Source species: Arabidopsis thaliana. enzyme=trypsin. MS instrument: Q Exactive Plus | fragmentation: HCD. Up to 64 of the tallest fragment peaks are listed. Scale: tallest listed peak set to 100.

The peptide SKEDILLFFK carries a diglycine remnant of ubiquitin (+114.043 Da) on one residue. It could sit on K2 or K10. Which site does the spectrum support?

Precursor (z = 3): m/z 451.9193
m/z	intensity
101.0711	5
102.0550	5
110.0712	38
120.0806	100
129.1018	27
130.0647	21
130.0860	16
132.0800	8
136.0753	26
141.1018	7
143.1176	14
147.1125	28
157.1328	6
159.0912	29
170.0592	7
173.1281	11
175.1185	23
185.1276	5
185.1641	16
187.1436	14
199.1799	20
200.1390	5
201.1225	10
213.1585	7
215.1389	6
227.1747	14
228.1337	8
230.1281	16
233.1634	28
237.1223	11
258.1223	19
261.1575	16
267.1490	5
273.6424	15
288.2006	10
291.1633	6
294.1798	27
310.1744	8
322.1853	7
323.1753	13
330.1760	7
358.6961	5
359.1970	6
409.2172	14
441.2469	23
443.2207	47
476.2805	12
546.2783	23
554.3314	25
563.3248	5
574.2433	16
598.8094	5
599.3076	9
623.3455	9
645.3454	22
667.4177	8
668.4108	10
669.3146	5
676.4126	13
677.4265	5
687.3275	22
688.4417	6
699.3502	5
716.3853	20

It sits on K2: SK(gg)EDILLFFK. The site that agrees with y1 at 147.1125, y2 at 294.1798 and y4 at 554.3314 is K2 and not K10.

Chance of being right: 99%
What each peak is: 102.0550: immonium E | 120.0806: immonium F | 129.1018: y1-H2O | 130.0860: y1-NH3 | 147.1125: y1 | 294.1798: y2 | 330.1760: b2 | 441.2469: y3 | 554.3314: y4 | 574.2433: b4 | 667.4177: y5 | 669.3146: b5-H2O | 687.3275: b5